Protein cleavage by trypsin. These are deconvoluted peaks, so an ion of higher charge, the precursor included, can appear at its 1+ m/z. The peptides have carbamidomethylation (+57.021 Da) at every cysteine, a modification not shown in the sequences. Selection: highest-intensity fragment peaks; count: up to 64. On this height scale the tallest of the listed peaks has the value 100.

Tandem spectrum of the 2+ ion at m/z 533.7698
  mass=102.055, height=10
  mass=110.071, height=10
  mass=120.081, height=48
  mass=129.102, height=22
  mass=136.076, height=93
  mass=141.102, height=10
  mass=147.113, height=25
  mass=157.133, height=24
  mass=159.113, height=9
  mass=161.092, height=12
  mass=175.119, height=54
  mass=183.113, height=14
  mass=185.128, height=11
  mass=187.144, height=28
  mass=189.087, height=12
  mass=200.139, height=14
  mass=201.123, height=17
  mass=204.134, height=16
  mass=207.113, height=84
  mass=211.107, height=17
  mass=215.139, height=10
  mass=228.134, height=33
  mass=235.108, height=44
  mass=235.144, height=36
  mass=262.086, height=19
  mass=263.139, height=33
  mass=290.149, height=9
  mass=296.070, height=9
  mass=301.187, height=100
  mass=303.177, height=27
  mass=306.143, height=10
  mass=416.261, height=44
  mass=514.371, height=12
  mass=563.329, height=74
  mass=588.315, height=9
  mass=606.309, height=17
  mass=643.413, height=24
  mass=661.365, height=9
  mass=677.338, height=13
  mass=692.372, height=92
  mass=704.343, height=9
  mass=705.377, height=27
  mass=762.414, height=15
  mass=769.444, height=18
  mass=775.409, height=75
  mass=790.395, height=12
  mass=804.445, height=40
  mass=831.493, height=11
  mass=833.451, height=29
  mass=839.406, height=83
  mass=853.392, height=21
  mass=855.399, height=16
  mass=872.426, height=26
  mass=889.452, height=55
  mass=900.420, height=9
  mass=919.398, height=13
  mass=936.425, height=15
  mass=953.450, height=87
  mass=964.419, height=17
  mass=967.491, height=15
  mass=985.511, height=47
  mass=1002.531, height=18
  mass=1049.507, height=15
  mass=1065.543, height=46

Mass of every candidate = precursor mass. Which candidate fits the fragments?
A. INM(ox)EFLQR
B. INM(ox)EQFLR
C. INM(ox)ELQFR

A: INM(ox)EFLQR. b and y ions matched in the spectrum: 8 for A, 6 for B and 6 for C.

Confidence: firm
Assignments: {"175.119": "y1", "303.177": "y2", "416.261": "y3", "563.329": "y4", "692.372": "y5", "839.406": "y6", "953.450": "y7", "228.134": "b2", "775.409": "y6-CH4SO", "889.452": "y7-CH4SO", "936.425": "y7-NH3", "211.107": "b2-NH3", "200.139": "a2", "102.055": "immonium E", "120.081": "immonium F"}